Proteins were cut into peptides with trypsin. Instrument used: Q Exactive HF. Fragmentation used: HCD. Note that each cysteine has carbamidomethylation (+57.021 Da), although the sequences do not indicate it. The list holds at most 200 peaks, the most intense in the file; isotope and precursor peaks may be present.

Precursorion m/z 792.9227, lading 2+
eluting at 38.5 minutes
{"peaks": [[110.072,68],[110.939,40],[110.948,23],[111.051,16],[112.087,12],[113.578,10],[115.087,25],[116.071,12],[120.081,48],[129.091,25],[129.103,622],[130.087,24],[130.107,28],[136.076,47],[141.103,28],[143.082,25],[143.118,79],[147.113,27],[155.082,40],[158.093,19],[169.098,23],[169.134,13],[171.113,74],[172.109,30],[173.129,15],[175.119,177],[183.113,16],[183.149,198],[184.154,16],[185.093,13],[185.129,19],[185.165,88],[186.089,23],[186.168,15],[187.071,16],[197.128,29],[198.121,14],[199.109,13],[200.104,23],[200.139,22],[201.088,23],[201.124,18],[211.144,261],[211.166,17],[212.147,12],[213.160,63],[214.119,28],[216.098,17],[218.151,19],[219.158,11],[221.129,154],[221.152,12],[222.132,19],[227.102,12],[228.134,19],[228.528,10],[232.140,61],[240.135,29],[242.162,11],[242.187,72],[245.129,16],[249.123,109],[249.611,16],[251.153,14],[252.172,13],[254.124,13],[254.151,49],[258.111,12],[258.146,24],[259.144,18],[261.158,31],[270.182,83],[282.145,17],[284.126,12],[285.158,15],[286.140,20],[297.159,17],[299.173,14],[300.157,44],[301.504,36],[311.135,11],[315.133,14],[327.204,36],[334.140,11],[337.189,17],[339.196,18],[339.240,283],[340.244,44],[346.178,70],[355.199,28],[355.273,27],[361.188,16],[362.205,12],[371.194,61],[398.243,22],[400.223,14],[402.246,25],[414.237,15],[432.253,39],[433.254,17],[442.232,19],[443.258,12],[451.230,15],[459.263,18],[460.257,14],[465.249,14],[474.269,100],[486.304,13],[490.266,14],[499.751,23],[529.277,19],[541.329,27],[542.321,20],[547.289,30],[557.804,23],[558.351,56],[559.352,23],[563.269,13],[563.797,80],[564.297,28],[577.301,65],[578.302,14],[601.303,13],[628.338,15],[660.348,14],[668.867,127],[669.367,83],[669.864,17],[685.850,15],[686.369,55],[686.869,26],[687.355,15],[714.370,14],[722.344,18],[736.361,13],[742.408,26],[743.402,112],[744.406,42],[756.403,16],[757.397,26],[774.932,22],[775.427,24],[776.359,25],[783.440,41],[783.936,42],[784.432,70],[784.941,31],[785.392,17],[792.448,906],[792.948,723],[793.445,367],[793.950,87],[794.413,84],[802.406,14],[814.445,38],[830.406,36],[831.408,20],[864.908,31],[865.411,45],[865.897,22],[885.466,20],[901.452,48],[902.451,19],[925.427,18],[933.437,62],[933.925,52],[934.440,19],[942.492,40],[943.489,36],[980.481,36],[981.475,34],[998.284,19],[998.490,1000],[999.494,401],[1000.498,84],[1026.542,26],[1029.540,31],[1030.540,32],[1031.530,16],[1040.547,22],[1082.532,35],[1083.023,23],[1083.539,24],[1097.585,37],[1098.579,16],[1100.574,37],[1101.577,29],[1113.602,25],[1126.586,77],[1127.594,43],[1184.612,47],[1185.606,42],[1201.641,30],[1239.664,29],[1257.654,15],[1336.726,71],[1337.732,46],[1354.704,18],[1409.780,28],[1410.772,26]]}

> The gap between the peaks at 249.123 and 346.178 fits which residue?
Peak-to-peak difference 97.055; matches proline (P), residue mass 97.053.

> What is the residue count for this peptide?
15 residues long.

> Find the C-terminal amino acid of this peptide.
Arginine, written R.

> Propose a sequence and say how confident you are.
{"TFPLKPASGPDLEGR": "99%"}

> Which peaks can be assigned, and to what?
175.119  y1
232.140  y2
361.188  y3
474.269  y4
830.406  y8
901.452  y9
451.230  y9²⁺
998.490  y10
499.751  y10²⁺
1126.586  y11
563.797  y11²⁺
1239.664  y12
1336.726  y13
668.867  y13²⁺
742.408  y14²⁺
249.123  b2
346.178  b3
459.263  b4
158.093  y1-NH3
980.481  y10-H2O
660.348  y13-NH3²⁺
490.266  b10-NH3²⁺
547.289  b11-H2O²⁺
221.129  a2
216.098  internal ASG
339.240  internal PLK
112.087  immonium R-NH3
120.081  immonium F
222.132  a2+i
340.244  internal PLK+i
564.297  y11²⁺+i
669.367  y13²⁺+i
669.864  y13²⁺+2i
831.408  y8+i
902.451  y9+i
999.494  y10+i
1000.498  y10+2i
1127.594  y11+i
1337.732  y13+i
Another precursor seems to contribute: GLEAIASGAAPVGGATGGK, 2+, precursor 792.43. Ions: y1 147.113, b2 171.113, y3 261.158, b3 300.157, y4 362.205, b4 371.194, y9 743.402, y10 814.445, y13 1029.540, y14 1100.574